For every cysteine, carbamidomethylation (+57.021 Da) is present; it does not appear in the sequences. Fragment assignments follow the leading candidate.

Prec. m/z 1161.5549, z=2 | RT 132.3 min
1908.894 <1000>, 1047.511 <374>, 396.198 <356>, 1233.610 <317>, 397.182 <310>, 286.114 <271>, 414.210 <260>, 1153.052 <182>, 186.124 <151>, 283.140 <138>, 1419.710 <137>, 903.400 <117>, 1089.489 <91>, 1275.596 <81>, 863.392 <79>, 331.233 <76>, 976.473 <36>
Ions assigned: y_3 +LAK at 331.233, y_7 at 863.392, y_8 +L at 976.473, y_9 +A at 1047.511, y_11 +SV at 1233.610, y_13 +SV at 1419.710, y_17 at 1908.894, b_4 at 286.114, b_5 +K at 414.210, b_9 at 903.400, b_11 +SV at 1089.489, b_13 +SV at 1275.596, b_5-H2O at 396.198, b_5-NH3 at 397.182, int. GK at 186.124
Likeliest peptide: GGNGKPNYDSVSVALCEQDLAK
P(correct): 90%
Mods: only the fixed ones
Chemical formula: C97H156N28O36S
Error: -0.2 ppm

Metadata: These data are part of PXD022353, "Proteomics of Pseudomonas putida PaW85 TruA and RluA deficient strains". The biological material was derived from Pseudomonas putida KT2440. Proteins were cut into peptides with trypsin. The data come from LTQ Orbitrap XL.